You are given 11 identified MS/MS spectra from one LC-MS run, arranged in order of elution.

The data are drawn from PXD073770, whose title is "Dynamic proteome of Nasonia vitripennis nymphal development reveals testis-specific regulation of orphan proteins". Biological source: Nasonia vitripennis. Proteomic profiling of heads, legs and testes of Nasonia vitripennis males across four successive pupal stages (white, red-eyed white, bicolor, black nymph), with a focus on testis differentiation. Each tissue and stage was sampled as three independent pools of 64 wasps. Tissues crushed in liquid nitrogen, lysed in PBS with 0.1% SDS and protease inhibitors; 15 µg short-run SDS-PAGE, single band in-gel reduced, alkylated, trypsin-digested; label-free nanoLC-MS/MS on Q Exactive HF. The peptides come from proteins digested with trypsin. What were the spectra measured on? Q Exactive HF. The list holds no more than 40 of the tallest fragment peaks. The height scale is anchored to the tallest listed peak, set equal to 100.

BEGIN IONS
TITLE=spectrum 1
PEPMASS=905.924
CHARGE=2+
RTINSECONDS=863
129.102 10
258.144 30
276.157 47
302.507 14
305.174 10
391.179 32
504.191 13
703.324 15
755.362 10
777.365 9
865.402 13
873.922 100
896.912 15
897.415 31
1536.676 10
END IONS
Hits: {"VSDSDKAKM(+15.99)EEAIDEK": "90%"}
Chemical formula: C73H123N19O32S; Calculated mass: 1809.8302 Da; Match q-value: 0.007; Organism: Nasonia vitripennis; Precursor neutral mass: 1809.833 Da
Explained peaks:
y2: 276.157
y3: 391.179
y13 2+: 755.362
b5: 504.191
b7: 703.324
y1-H2O: 129.102
y2-H2O: 258.144
precursor-CH4SO 2+: 873.922
precursor-H2O 2+: 896.912
precursor-NH3 2+: 897.415

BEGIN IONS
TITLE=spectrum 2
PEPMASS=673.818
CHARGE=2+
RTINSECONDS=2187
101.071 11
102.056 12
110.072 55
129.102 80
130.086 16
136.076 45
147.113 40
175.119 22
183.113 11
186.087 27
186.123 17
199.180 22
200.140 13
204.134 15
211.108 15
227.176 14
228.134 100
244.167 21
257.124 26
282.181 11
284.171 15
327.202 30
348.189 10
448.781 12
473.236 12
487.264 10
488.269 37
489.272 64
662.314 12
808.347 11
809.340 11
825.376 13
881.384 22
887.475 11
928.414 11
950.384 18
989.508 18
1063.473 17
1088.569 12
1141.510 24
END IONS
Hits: {"GGDYC(+57.02)HFILHK": "90%"}
Chemical formula: C61H87N17O16S; Calculated mass: 1345.6237 Da; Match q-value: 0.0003; Organism: Nasonia vitripennis; Precursor neutral mass: 1345.621 Da
Explained peaks:
y1: 147.113
y2: 284.171
b8: 950.384
b9: 1063.473
y1-H2O: 129.102
y1-NH3: 130.086
immonium H: 110.072
immonium Y: 136.076

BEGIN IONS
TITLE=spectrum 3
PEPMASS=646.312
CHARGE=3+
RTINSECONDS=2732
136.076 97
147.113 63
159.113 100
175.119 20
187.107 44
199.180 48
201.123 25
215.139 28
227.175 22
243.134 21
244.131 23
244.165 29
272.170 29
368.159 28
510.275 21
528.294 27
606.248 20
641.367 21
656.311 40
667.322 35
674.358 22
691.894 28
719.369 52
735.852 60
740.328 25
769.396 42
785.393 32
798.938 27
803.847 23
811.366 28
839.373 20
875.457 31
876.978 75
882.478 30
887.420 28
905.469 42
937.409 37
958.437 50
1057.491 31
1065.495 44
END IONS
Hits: {"YGFVHMAREEDAAEAIK": "90%"}
Chemical formula: C85H129N23O27S; Calculated mass: 1935.9149 Da; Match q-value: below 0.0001; Precursor neutral mass: 1935.914 Da
Explained peaks:
y1: 147.113
y12 2+: 667.322
y13 2+: 735.852
y14 2+: 785.393
y16 2+: 887.420
b3: 368.159
b14 2+: 803.847
b15 2+: 839.373
y9-NH3: 958.437
immonium Y: 136.076

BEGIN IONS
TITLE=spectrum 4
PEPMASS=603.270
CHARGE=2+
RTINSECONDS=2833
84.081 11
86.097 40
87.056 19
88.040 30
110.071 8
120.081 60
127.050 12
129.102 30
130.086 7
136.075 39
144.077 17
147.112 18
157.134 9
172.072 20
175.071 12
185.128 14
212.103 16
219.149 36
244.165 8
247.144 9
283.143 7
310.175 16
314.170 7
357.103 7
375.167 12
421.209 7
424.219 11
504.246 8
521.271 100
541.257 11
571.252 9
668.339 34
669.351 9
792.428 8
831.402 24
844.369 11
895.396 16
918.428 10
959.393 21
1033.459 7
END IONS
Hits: {"VFDC(+57.02)IM(+15.99)NYK": "99%"}
Chemical formula: C53H80N12O16S2; Calculated mass: 1204.5257 Da; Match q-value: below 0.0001; Organism: Nasonia vitripennis; Precursor neutral mass: 1204.525 Da
Explained peaks:
y1: 147.112
y2: 310.175
y3: 424.219
y4: 571.252
y6: 844.369
y7: 959.393
b2: 247.144
y1-H2O: 129.102
y1-NH3: 130.086
y7-CH4SO: 895.396
a2: 219.149
internal IM(+15.99)N: 375.167
immonium K-NH3: 84.081
immonium L/I: 86.097
immonium N: 87.056
immonium D: 88.040
immonium F: 120.081
immonium Y: 136.075

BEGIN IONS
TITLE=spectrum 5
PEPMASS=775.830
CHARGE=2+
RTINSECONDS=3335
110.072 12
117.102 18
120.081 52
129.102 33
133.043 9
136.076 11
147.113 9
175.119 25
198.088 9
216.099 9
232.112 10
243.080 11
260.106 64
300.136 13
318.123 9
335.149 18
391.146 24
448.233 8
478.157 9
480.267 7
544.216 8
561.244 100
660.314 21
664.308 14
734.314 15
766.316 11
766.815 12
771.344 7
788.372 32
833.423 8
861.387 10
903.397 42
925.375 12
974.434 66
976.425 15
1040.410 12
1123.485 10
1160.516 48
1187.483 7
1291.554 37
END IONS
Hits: {"VC(+57.02)MWADQVPEC(+57.02)R": "99%"}
Chemical formula: C64H99N19O20S3; Calculated mass: 1549.6476 Da; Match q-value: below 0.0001; Precursor neutral mass: 1549.645 Da
Explained peaks:
y1: 175.119
y2: 335.149
y4: 561.244
y5: 660.314
y6: 788.372
y7: 903.397
y8: 974.434
y9: 1160.516
y10: 1291.554
b2: 260.106
b3: 391.146
y2-NH3: 318.123
y4-NH3: 544.216
y6-NH3: 771.344
a2: 232.112
internal C(+57.02)MW: 478.157
immonium C(cam): 133.043
Likely also present: QSFFDNM(+15.99)SEC(+57.02)IR (2+, m/z 775.33): b2 216.099, y3 448.233, y5 664.308, y8 1040.410, y9 1187.483

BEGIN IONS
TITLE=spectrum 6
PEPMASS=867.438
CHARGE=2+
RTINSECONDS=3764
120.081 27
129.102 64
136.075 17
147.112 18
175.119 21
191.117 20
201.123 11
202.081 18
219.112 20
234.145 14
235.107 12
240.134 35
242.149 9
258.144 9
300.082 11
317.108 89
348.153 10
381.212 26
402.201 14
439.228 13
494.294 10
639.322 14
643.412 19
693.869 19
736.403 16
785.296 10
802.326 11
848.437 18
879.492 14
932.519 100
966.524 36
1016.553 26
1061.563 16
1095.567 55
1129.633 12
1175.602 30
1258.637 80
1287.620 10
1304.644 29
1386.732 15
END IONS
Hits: {"AFEKYESSLEVIYR": "99%"}
Chemical formula: C80H120N18O25; Calculated mass: 1732.8672 Da; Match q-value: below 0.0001; Precursor neutral mass: 1732.861 Da
Explained peaks:
y1: 175.119
y7: 879.492
y8: 966.524
y9: 1095.567
y10: 1258.637
y11: 1386.732
y11 2+: 693.869
b2: 219.112
b3: 348.153
b5: 639.322
a2: 191.117
immonium F: 120.081
immonium Y: 136.075
Likely also present: SNDIENEPVNQIFSK (2+, m/z 867.41): y1 147.112, b2 202.081, y2 234.145, b3 317.108, y3 381.212, y4 494.294, y6 736.403, b7 802.326, y8 932.519, y9 1061.563, y10 1175.602, y11 1304.644

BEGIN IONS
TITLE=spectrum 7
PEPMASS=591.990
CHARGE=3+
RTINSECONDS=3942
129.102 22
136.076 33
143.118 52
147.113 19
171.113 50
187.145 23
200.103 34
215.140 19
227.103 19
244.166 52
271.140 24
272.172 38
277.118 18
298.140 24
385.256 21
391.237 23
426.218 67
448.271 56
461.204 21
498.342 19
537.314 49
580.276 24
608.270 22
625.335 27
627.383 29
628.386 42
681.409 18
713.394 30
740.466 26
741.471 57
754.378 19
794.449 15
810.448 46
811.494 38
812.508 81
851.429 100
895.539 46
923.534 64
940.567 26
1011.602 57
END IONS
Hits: {"LTNLRDPIPEAYFPK": "99%"}
Chemical formula: C83H128N20O23; Calculated mass: 1772.9461 Da; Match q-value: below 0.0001; Organism: Nasonia vitripennis; Precursor neutral mass: 1772.948 Da
Explained peaks:
y1: 147.113
y2: 244.166
y3: 391.237
y5: 625.335
y6: 754.378
y7: 851.429
y7 2+: 426.218
b2: 215.140
b6: 713.394
b7: 810.448
b8: 923.534
y1-H2O: 129.102
a2: 187.145
a8: 895.539
internal PEA: 298.140
internal PEAY: 461.204
internal PEAYF: 608.270
immonium Y: 136.076
Likely also present: AVAQALEIIPR (2+, m/z 590.86): b2 171.113, y2 272.172, y3 385.256, y4 498.342, y5 627.383, y6 740.466

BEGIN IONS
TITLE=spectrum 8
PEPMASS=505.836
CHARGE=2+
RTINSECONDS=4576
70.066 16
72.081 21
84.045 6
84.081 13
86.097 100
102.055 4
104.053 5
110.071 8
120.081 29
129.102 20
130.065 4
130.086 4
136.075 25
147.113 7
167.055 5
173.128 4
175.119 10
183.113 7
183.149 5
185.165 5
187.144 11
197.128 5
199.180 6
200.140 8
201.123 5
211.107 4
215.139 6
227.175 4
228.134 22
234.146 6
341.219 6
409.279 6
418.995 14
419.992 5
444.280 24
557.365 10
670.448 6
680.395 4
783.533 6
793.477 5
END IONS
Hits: {"LNLLIPISK": "99%"}
Chemical formula: C48H87N11O12; Calculated mass: 1009.6536 Da; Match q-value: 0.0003; Organism: Nasonia vitripennis; Precursor neutral mass: 1009.657 Da
Explained peaks:
y1: 147.113
y2: 234.146
y4: 444.280
y5: 557.365
y6: 670.448
y7: 783.533
b2: 228.134
b3: 341.219
y1-H2O: 129.102
y1-NH3: 130.086
b2-NH3: 211.107
a2: 200.140
internal IS-CO: 173.128
internal IS-H2O: 183.113
internal LL-CO: 199.180
internal IS: 201.123
internal LL: 227.175
immonium P: 70.066
immonium K-NH3: 84.081
immonium L/I: 86.097

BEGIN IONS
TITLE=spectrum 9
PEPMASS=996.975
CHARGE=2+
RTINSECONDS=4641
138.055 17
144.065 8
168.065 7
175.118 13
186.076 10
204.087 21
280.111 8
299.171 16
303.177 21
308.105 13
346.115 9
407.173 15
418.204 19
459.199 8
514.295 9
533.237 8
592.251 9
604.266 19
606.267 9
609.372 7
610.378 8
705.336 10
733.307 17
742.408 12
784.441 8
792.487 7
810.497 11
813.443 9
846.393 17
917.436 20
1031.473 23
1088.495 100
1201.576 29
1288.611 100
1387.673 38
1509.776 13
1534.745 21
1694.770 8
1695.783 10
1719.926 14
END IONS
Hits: {"IGQC(+57.02)FVSLGNALEADDAGR": "99%"}
Chemical formula: C83H133N25O30S; Calculated mass: 1991.9371 Da; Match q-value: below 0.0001; Organism: Nasonia vitripennis; Precursor neutral mass: 1991.935 Da
Explained peaks:
y1: 175.118
y3: 303.177
y4: 418.204
y5: 533.237
y6: 604.266
y7: 733.307
y8: 846.393
y9: 917.436
y10: 1031.473
y11: 1088.495
y12: 1201.576
y13: 1288.611
y14: 1387.673
y15: 1534.745
y16: 1694.770
b3: 299.171
b4: 459.199
b5: 606.267
b6: 705.336
internal C(+57.02)F-CO: 280.111
internal C(+57.02)F: 308.105
internal GQC(+57.02): 346.115
internal C(+57.02)FV: 407.173
y16 iso1: 1695.783

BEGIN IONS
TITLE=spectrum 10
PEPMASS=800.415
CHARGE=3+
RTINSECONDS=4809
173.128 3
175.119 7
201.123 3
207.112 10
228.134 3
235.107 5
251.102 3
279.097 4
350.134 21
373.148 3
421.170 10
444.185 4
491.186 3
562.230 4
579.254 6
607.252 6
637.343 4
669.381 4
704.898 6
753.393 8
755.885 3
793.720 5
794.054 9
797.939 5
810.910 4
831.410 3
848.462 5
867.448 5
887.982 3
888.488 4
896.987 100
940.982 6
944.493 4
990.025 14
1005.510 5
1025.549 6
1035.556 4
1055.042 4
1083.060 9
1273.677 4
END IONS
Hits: {"AYDAWPTWAALTPPERGEIVR": "90%"}
Chemical formula: C111H163N29O31; Calculated mass: 2398.2070 Da; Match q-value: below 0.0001; Precursor neutral mass: 2398.223 Da
Explained peaks:
y1: 175.119
y12 2+: 669.381
y13 2+: 704.898
y14 2+: 797.939
y15 2+: 848.462
y16 2+: 896.987
y17 2+: 990.025
y18 2+: 1025.549
y19 2+: 1083.060
b2: 235.107
b3: 350.134
b4: 421.170
b5: 607.252
y9-NH3: 1035.556
y16-H2O 2+: 887.982
a2: 207.112
a5: 579.254
internal YD-CO: 251.102
internal YD: 279.097
internal DAW: 373.148
y16-H2O 2+ iso1: 888.488

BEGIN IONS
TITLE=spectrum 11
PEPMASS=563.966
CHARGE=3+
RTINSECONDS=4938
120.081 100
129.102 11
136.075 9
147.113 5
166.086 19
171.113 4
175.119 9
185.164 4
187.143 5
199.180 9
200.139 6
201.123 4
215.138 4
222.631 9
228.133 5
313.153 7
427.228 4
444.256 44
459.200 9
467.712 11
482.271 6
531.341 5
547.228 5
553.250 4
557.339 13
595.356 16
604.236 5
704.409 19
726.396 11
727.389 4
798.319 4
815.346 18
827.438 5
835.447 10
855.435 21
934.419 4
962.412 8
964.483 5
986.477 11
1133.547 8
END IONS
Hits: {"RVPELMEMFLPATR": "99%"}
Chemical formula: C75H124N20O20S2; Calculated mass: 1688.8742 Da; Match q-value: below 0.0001; Precursor neutral mass: 1688.876 Da
Explained peaks:
y1: 175.119
y4: 444.256
y4 2+: 222.631
y5: 557.339
y6: 704.409
y7: 835.447
y8: 964.483
b4: 482.271
b5: 595.356
b6: 726.396
b7: 855.435
b8: 986.477
b9: 1133.547
y4-NH3: 427.228
b2-NH3 2+: 120.081
a7: 827.438